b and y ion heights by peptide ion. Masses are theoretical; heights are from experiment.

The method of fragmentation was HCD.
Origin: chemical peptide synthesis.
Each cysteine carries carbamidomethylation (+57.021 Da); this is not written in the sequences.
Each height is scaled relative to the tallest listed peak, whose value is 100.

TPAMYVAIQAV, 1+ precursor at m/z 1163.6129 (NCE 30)
270.145, 36 (b3)
401.185, 51 (b4)
564.249, 77 (b5)
663.317, 78 (b6)
734.354, 100 (b7)
847.438, 37 (b8)

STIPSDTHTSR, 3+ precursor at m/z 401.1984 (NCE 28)
175.119, 9 (y1)
189.087, 11 (b2)
301.156, 6 (y5²⁺)
363.199, 4 (y3)
402.186, 22 (y7²⁺)
450.712, 100 (y8²⁺)
500.258, 7 (y4)
507.254, 8 (y9²⁺)
601.305, 8 (y5)
716.332, 9 (y6)
803.364, 14 (y7)
900.417, 3 (y8)

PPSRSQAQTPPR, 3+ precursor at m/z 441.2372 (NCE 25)
175.119, 1 (y1)
185.116, 1 (y3²⁺)
195.113, 1 (b2)
219.627, 1 (b4²⁺)
235.640, 1 (y4²⁺)
263.143, 1 (b5²⁺)
272.172, 1 (y2)
327.172, 1 (b6²⁺)
362.690, 1 (b7²⁺)
369.224, 3 (y3)
426.720, 3 (b8²⁺)
438.246, 1 (b4)
470.272, 3 (y4)
477.244, 2 (b9²⁺)
520.783, 1 (y9²⁺)
525.770, 1 (b10²⁺)
564.299, 6 (y10²⁺)
598.331, 1 (y5)
612.826, 100 (y11²⁺)
653.337, 1 (b6)
669.368, 1 (y6)
724.374, 1 (b7)
797.426, 1 (y7)
852.432, 1 (b8)
884.458, 1 (y8)
953.480, 1 (b9)

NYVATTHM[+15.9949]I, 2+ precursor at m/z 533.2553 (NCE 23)
132.102, 1 (y1)
278.114, 69 (b2)
345.168, 1 (y6²⁺)
377.182, 51 (b3)
394.702, 3 (y7²⁺)
416.196, 5 (y3)
448.219, 6 (b4)
467.708, 3 (b8²⁺)
476.234, 4 (y8²⁺)
517.244, 8 (y4)
549.267, 2 (b5)
618.292, 24 (y5)
689.329, 99 (y6)
788.397, 100 (y7)

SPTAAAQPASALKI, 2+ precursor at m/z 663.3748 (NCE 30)
132.102, 1 (y1)
185.092, 31 (b2)
260.197, 40 (y2)
286.140, 24 (b3)
350.224, 1 (y7²⁺)
357.177, 29 (b4)
373.281, 9 (y3)
414.253, 1 (y8²⁺)
428.214, 34 (b5)
444.318, 8 (y4)
499.251, 22 (b6)
531.350, 13 (y5)
597.828, 1 (b13²⁺)
602.387, 3 (y6)
619.859, 13 (y13²⁺)
627.310, 26 (b7)
699.440, 100 (y7)
724.362, 1 (b8)
795.400, 4 (b9)
827.499, 13 (y8)
898.536, 53 (y9)
953.469, 7 (b11)
969.573, 56 (y10)
1040.610, 35 (y11)
1066.553, 5 (b12)
1141.658, 29 (y12)
1238.710, 1 (y13)

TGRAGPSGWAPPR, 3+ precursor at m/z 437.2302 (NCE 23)
175.119, 5 (y1)
185.116, 22 (y3²⁺)
220.634, 14 (y4²⁺)
270.648, 3 (b6²⁺)
272.172, 6 (y2)
313.674, 10 (y5²⁺)
314.164, 3 (b7²⁺)
342.185, 2 (y6²⁺)
342.675, 5 (b8²⁺)
369.224, 100 (y3)
386.215, 1 (b4)
434.227, 1 (y8²⁺)
435.714, 32 (b9²⁺)
440.262, 74 (y4)
443.236, 6 (b5)
462.738, 5 (y9²⁺)
471.233, 29 (b10²⁺)
604.818, 2 (y12²⁺)
626.341, 9 (y5)
627.321, 15 (b7)
683.362, 7 (y6)
684.342, 41 (b8)
770.394, 4 (y7)
870.422, 14 (b9)
941.459, 8 (b10)

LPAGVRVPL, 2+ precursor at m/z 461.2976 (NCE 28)
132.102, 1 (y1)
211.144, 7 (b2)
229.155, 5 (y2)
282.181, 2 (b3)
328.223, 1 (y3)
339.203, 2 (b4)
347.224, 1 (b7²⁺)
356.229, 1 (y7²⁺)
395.750, 1 (b8²⁺)
404.756, 100 (y8²⁺)
438.271, 1 (b5)
484.324, 2 (y4)
583.393, 2 (y5)
594.372, 1 (b6)
640.414, 20 (y6)
693.441, 2 (b7)
711.451, 37 (y7)
808.504, 15 (y8)